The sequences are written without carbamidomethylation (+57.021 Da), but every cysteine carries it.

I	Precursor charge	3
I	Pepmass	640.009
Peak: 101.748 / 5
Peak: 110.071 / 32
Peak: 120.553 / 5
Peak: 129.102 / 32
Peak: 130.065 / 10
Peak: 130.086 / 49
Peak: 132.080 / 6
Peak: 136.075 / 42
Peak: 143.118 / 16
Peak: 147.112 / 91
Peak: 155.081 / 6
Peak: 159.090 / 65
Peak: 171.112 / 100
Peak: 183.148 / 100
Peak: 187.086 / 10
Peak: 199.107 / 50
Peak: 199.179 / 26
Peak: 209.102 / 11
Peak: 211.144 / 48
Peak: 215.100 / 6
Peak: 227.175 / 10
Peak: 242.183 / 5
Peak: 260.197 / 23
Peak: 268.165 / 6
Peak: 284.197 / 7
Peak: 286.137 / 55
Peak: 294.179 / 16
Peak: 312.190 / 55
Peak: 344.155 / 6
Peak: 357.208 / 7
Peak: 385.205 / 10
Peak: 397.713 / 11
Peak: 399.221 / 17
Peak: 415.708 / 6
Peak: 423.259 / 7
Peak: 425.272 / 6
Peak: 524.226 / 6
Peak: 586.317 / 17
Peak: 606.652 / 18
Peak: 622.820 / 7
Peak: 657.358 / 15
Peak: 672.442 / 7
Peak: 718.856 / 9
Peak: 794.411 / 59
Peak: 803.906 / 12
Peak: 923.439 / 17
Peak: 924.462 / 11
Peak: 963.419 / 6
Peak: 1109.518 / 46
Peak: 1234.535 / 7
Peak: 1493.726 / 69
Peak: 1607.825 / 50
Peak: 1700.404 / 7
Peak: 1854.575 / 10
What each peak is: 110.071 imm H, 129.102 y1-H2O, 130.086 y1-NH3, 136.075 imm Y, 147.112 y1, 159.090 imm W, 171.112 a2, 183.148 internal-PI-CO, 199.107 b2, 199.179 internal-IL-CO, 209.102 internal-HA, 211.144 internal-PI, 215.100 internal-DV, 227.175 internal-IL, 242.183 y2-H2O, 260.197 y2, 284.197 a3, 286.137 internal-GLD, 294.179 b3-H2O, 312.190 b3, 385.205 internal-GLDV, 397.713 y6(2+), 399.221 internal-LGLD, 423.259 y3, 425.272 b4, 524.226 internal-WEHA, 586.317 y4, 657.358 y5, 718.856 y11(2+), 794.411 y6, 803.906 y13(2+), 923.439 y7, 1109.518 y8, 1493.726 y12
ID: TPILGLDVWEHAYYLK (99%)
Elemental formula: C93H136N20O24
Theoretical neutral mass: 1917.0036 Da
Share of listed intensity explained: 85%
Precursor neutral mass: 1917.005 Da

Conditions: Proteins were digested with trypsin. Acquired on Q Exactive. Fragment m/z values are singly charged equivalents where a charge could be assigned, and as recorded otherwise.